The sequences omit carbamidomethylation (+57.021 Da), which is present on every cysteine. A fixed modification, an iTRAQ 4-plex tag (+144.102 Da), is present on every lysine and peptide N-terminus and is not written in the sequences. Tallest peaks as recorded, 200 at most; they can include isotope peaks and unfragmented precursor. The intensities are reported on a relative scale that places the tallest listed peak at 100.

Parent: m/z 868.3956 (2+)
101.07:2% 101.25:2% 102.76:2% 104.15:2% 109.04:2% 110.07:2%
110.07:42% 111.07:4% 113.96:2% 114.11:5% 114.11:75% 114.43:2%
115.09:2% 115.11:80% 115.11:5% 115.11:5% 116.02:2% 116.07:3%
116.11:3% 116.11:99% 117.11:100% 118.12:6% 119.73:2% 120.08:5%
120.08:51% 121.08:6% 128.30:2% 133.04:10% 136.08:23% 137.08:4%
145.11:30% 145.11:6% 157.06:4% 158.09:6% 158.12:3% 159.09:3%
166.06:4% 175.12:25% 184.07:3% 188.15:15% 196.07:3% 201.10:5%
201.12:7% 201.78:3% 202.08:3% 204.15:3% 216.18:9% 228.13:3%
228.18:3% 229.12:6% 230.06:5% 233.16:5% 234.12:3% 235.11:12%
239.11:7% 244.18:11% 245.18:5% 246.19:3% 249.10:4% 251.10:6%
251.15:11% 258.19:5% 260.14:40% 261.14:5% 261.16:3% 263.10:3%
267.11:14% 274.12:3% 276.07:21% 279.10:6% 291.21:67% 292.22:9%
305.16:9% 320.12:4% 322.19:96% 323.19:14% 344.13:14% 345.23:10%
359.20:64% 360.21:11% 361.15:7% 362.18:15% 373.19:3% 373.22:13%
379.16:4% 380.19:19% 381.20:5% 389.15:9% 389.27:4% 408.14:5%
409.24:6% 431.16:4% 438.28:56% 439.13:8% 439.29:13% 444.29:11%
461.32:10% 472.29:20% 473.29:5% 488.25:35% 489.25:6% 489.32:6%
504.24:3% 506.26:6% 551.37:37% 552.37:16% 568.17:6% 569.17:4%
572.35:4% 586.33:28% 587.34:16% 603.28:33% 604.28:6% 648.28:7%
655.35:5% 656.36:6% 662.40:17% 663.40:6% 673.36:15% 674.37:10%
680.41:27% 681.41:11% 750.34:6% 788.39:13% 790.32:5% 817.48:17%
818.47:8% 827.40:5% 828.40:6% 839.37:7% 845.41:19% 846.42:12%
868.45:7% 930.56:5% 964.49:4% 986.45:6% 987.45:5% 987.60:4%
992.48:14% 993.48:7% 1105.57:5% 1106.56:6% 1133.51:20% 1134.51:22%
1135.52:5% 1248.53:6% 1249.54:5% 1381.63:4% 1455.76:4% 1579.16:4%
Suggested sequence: DLDN[Deamidated]FFSSPMDFR - near certain
Modifications: deamidation on N4 | Molecular formula: C75[13C]3H110N17[15N]O25S | Matched intensity: 45% | Bonds covered: 8 of 12 | Residues whose order the peaks leave open: S7-D11
Fragment ions: 114.11 is tag reporter | 114.11 is tag reporter | 115.11 is tag reporter | 115.11 is tag reporter | 115.11 is tag reporter | 116.11 is tag reporter | 116.11 is tag reporter | 117.11 is tag reporter | 118.12 is tag reporter M+1 | 120.08 is immonium F | 121.08 is immonium F M+1 | 145.11 is tag ion | 158.09 is y1-NH3 | 175.12 is y1 | 260.14 is b1 | 261.14 is b1 M+1 | 305.16 is y2-NH3 | 322.19 is y2 | 323.19 is y2 M+1 | 344.13 is internal PMD | 345.23 is a2 | 373.22 is b2 | 431.16 is internal SPMD | 488.25 is b3 | 489.25 is b3 M+1 | 603.28 is b4 | 604.28 is b4 M+1 | 648.28 is y5-NH3 | 750.34 is b5 | 839.37 is y7 | 986.45 is y8 | 987.45 is y8 M+1 | 1133.51 is y9 | 1134.51 is y9 M+1 | 1135.52 is y9 M+2 | 1248.53 is y10 | 1249.54 is y10 M+1

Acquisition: The sample comes from Mus musculus. Cmtm4 knockout mice made by CRISPR-Cas9 show male infertility. Sperm proteins from pooled knockout and wild-type mice were compared by iTRAQ-labelled quantitative proteomics. Sample details: material: sperm; itraq mix: Cmtm4 knockout and wild type. Proteins were digested with trypsin. The spectra were recorded on Q Exactive.